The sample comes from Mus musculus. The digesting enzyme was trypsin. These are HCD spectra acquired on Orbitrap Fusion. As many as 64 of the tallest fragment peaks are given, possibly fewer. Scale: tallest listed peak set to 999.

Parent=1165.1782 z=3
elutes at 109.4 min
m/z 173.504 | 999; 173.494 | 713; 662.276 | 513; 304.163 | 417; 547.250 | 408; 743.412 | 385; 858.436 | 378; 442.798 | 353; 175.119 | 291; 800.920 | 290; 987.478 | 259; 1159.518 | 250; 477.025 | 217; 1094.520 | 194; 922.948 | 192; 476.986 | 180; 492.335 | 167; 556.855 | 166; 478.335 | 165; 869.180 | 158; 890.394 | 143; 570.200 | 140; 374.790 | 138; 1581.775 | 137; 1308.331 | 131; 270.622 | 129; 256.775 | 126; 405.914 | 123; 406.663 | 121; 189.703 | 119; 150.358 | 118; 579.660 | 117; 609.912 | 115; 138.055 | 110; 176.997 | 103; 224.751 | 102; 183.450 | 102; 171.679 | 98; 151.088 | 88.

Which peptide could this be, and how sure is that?
[TMTpro]-K[TMTpro]FVEEEDDDEEEEEENLDDQDER (90%)

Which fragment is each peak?
175.12 [y1]; 304.16 [y2]; 547.25 [y4]; 662.28 [y5]; 890.39 [y7]; 442.80 [b2^2]; 492.34 [b3^2]; 556.86 [b4^2]; 743.41 [b7^2]; 800.92 [b8^2]; 858.44 [b9^2]; 922.95 [b10^2]; 987.48 [b11^2]; 1159.52 [prec-NH3^3]

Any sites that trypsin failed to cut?
The count is 1, after K1.

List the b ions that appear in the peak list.
b2, b3, b4, b7, b8, b9, b10 and b11.

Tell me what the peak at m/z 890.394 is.
The ion observed at m/z 890.394 is y7. It represents the last 7 residues (LDDQDER), charge 1+.

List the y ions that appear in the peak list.
y1, y2, y4, y5 and y7.